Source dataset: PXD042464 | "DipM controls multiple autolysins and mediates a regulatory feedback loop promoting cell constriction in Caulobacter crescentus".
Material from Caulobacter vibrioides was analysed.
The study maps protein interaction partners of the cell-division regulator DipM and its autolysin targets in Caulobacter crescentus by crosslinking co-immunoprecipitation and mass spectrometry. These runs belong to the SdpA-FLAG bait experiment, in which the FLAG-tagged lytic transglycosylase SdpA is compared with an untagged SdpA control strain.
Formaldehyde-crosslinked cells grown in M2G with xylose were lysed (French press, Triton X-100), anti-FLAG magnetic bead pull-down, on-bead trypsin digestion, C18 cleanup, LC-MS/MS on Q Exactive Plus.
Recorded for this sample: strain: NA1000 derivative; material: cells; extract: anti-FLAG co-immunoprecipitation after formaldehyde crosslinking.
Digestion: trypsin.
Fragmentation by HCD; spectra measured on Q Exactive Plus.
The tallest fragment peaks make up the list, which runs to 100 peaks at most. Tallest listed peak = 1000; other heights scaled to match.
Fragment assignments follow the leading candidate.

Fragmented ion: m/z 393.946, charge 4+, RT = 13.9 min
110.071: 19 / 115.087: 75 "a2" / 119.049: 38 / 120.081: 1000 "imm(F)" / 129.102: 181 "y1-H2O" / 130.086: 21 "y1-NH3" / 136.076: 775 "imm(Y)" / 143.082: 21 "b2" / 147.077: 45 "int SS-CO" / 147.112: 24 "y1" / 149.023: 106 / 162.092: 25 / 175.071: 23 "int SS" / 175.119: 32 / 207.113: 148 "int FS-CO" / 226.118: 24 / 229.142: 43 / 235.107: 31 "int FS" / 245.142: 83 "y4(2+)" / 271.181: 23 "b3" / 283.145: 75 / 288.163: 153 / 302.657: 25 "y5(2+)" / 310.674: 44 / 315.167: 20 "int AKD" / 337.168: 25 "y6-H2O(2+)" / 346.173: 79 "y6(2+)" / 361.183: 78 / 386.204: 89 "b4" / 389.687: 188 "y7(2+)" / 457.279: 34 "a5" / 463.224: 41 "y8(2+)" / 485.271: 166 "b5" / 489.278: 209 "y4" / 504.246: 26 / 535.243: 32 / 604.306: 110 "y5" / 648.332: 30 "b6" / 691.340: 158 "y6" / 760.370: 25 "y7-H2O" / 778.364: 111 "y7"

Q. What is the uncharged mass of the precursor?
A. 1571.755 Da, i.e. (m/z − 1.00728) × 4.

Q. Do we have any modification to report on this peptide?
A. No modifications to list.

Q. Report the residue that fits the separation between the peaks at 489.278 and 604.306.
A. It works out to 115.028, which fits aspartate (D) (residue mass 115.027).

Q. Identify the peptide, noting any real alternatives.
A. AAKDVYFSSDARDK
Estimated probability: 99%